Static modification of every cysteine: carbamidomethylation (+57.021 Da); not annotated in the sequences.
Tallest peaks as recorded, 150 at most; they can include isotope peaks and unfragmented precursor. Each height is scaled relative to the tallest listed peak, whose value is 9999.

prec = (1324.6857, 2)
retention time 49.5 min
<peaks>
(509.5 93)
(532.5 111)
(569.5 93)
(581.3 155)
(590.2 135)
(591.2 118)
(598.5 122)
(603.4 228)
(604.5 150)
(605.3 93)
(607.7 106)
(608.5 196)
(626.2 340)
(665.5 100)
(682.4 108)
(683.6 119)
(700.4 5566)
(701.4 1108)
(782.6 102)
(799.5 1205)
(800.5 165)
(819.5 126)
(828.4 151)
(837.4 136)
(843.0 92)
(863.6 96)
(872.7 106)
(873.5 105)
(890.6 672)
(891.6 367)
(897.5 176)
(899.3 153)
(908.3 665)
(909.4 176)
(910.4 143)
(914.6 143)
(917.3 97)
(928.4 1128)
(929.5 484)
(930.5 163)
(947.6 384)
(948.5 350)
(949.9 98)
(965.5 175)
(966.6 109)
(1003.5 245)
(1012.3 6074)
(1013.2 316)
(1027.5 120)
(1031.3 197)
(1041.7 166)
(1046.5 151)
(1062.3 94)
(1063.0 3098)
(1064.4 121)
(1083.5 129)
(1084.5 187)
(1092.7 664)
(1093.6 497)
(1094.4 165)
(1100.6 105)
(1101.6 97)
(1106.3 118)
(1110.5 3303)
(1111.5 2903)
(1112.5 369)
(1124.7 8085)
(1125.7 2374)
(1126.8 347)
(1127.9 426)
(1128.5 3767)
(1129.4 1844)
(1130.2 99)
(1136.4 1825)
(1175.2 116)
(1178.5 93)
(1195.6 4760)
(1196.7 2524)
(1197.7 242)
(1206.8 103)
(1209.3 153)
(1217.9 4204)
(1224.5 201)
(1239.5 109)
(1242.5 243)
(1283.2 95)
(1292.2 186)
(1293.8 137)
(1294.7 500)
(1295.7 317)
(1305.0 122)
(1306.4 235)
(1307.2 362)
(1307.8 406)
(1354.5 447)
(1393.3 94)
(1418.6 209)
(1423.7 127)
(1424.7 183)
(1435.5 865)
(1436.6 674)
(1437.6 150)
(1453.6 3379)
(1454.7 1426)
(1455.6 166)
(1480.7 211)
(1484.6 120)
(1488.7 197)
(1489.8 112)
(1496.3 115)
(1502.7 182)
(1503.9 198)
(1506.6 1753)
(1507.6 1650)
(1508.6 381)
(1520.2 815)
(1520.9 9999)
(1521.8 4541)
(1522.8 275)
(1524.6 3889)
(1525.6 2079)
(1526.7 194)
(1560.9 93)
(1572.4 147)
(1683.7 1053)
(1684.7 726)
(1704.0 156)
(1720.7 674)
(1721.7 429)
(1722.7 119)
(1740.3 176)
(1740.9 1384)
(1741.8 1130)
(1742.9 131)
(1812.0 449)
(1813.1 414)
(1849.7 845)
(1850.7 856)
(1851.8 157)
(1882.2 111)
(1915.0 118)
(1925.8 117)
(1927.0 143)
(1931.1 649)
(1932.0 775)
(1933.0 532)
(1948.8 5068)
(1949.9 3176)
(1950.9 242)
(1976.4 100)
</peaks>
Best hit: TIYFTPNAGYPEVAPVEVPAGQSIK
Confidence: almost certain, 99%
Other possibilities: nothing close
Modifications: none
Calculated monoisotopic mass: 2647.3534 Da
Precursor mass error: +1.3 ppm
Share of listed intensity explained: 81%
Bonds covered: 15 of 24
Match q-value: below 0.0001
Observed mass: 2647.357 Da
Assigned peaks:
mz,ion
603.4,y6
700.4,y7
799.5,y8
928.4,y9
1124.7,y11
1195.6,y12
1294.7,y13
1520.9,y15
1683.7,y16
1740.9,y17
1812.0,y18
1012.3,y20²⁺
1063.0,y21²⁺
1136.4,y22²⁺
1217.9,y23²⁺
626.2,b5
908.3,b8
1128.5,b10
1354.5,b12
1453.6,b13
1524.6,b14
1720.7,b16
1849.7,b17
1948.8,b18
890.6,b8-H2O
947.6,b9-H2O
1110.5,b10-H2O
1506.6,b14-H2O
1931.1,b18-H2O
701.4,y7 isotope
800.5,y8 isotope
909.4,b8 isotope
929.5,y9 isotope
1125.7,y11 isotope
1129.4,b10 isotope
1196.7,y12 isotope
1295.7,y13 isotope
1454.7,b13 isotope
1507.6,b14-H2O isotope
1521.8,y15 isotope
1525.6,b14 isotope
1684.7,y16 isotope
1721.7,b16 isotope
1741.8,y17 isotope
1813.1,y18 isotope
1850.7,b17 isotope
1949.9,b18 isotope

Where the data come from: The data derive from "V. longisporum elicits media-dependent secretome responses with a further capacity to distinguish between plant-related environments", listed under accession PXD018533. Organism: Verticillium longisporum. Digested with trypsin. Instrument: LTQ Orbitrap Velos (fragmentation by CID). Fragment tolerance: 0.5 m/z.